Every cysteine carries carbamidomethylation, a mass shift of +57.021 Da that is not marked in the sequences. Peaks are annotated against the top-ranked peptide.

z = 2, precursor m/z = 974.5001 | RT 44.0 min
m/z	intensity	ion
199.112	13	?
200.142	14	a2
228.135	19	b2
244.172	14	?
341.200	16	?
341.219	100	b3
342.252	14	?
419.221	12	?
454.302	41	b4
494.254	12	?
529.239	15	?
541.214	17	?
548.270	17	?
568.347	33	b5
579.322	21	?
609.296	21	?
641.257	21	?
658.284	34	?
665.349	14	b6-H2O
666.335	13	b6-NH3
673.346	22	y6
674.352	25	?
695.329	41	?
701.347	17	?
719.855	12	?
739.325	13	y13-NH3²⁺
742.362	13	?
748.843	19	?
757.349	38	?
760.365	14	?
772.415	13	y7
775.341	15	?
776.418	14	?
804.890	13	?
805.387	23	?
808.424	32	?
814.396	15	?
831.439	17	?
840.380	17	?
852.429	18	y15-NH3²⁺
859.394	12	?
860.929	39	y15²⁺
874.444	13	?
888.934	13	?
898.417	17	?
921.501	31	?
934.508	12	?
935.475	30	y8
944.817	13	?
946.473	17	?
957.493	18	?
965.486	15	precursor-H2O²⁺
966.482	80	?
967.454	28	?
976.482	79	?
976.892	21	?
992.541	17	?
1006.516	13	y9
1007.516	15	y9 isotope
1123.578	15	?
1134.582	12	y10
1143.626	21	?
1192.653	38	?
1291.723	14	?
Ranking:
* NILLNDMQAYVDSLNPK (strong)
Modified residues: none
Chemical formula: C85H138N22O28S
Monoisotopic mass: 1946.9772 Da
Mass error: +4.4 ppm
Explained intensity: 30%
Order taken from the database: N1-I2, D6-M7, D12-K17
Likely co-fragmented peptide: VWDQEVSIALLSAQFDK/2 at m/z 975.00, with b4 (529.239), b5 (658.284), b6 (757.349), y7 (808.424), y8 (921.501), y9 (992.541), y11 (1192.653), y12 (1291.723)

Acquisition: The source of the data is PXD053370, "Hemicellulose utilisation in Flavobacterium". Derived from Flavobacterium sp. F52. Conditions of this sample: strain: DSM2064 (UW101); material: whole cells; medium: minimal A medium with xyloglucan. Digestion: trypsin. Acquired on Orbitrap Fusion.